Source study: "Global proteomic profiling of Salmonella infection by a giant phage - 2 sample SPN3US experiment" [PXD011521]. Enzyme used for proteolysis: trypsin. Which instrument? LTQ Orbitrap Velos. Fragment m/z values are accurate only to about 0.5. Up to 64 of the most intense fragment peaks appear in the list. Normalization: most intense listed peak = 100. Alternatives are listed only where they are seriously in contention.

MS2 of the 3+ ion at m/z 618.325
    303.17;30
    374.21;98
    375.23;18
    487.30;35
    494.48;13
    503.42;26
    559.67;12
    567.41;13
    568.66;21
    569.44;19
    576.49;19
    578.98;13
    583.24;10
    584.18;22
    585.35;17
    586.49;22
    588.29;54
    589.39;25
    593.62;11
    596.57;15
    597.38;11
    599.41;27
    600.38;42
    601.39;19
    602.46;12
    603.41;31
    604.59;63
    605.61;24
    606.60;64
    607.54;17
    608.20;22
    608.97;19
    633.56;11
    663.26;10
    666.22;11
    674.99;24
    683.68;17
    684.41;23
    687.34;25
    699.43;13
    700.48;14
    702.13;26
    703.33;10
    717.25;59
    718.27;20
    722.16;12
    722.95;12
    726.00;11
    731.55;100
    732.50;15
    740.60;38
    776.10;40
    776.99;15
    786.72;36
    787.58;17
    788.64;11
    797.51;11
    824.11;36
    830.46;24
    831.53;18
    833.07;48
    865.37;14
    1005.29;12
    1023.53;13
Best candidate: STAE[Methyl]SIVYSALETLAQR [good, 85%]
Molecular formula: C80H133N21O29
Calculated monoisotopic mass: 1851.9578 Da
Backbone bonds with an ion: 12 of 16
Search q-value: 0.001
Residues whose order the peaks leave open: S1-T2, S5-I6, S9-A10, Q16-R17
Peak labels:
    303.17;30 <y2>
    374.21;98 <y3>
    375.23;18 <y3 isotope>
    487.30;35 <y4>
    494.48;13 <?>
    503.42;26 <b10-H2O++>
    559.67;12 <?>
    567.41;13 <?>
    568.66;21 <?>
    569.44;19 <?>
    576.49;19 <y10++>
    578.98;13 <?>
    583.24;10 <?>
    584.18;22 <?>
    585.35;17 <?>
    586.49;22 <?>
    588.29;54 <y5>
    589.39;25 <y5 isotope>
    593.62;11 <?>
    596.57;15 <?>
    597.38;11 <?>
    599.41;27 <?>
    600.38;42 <?>
    601.39;19 <?>
    602.46;12 <?>
    603.41;31 <b6>
    604.59;63 <?>
    605.61;24 <?>
    606.60;64 <?>
    607.54;17 <?>
    608.20;22 <?>
    608.97;19 <?>
    633.56;11 <b12++>
    663.26;10 <?>
    666.22;11 <?>
    674.99;24 <b13-H2O++>
    683.68;17 <?>
    684.41;23 <?>
    687.34;25 <?>
    699.43;13 <?>
    700.48;14 <?>
    702.13;26 <?>
    703.33;10 <?>
    717.25;59 <y6>
    718.27;20 <y6 isotope>
    722.16;12 <?>
    722.95;12 <?>
    726.00;11 <y13++>
    731.55;100 <b14-H2O++>
    732.50;15 <?>
    740.60;38 <b14++>
    776.10;40 <b15++>
    776.99;15 <?>
    786.72;36 <?>
    787.58;17 <?>
    788.64;11 <?>
    797.51;11 <y14++>
    824.11;36 <?>
    830.46;24 <y7>
    831.53;18 <?>
    833.07;48 <y15++>
    865.37;14 <b8>
    1005.29;12 <?>
    1023.53;13 <b10>